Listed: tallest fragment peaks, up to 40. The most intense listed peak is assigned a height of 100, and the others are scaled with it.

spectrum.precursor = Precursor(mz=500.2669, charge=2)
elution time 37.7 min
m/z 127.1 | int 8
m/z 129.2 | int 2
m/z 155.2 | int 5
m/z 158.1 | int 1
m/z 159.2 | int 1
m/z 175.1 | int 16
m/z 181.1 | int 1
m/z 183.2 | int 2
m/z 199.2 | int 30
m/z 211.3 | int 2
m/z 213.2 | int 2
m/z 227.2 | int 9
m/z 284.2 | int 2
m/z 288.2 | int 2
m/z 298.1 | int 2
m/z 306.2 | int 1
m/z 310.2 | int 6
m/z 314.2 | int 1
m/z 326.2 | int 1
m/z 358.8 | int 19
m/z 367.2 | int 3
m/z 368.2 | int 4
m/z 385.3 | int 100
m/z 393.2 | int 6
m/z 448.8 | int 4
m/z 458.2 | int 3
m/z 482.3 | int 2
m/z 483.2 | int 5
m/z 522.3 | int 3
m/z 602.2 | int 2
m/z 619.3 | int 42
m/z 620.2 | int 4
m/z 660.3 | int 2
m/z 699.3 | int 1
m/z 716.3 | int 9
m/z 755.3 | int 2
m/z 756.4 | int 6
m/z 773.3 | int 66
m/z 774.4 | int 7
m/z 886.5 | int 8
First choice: LLGPPESMR [high]
Mods: none | Elemental formula: C43H74N12O13S | Theoretical neutral mass: 998.5219 Da | Precursor error: -2.7 ppm | Share of listed intensity explained: 60% | Bond coverage: 8 of 8 | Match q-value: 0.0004 | Precursor neutral mass: 998.519 Da | Residues the ladder does not order: none
Annotated peaks: 175.1: y1 +R | 306.2: y2 +M | 393.2: y3 +S | 522.3: y4 +E | 619.3: y5 +P | 310.2: y5(2+) | 716.3: y6 +P | 358.8: y6(2+) | 773.3: y7 +G | 886.5: y8 +L | 227.2: b2 +LL | 284.2: b3 +G | 755.3: y7-H2O | 756.4: y7-NH3 | 199.2: a2 | 620.2: y5 isotope | 774.4: y7 isotope

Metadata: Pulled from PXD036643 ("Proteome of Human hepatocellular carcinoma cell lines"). This sample is of Homo sapiens origin. Recorded for this sample: run type: fraction series; strain: HCCLM3; material: cultured cells; health: hepatocellular carcinoma; medium: DMEM with 10% fetal bovine serum; extract: whole-cell lysate tryptic peptides, high-pH reversed-phase fractionated; fraction: 4. Digestion of the proteins employed trypsin. Mass spectrometer: Q Exactive HF. Fragmentation method: HCD. MS2 resolution: low (0.5 m/z tolerance).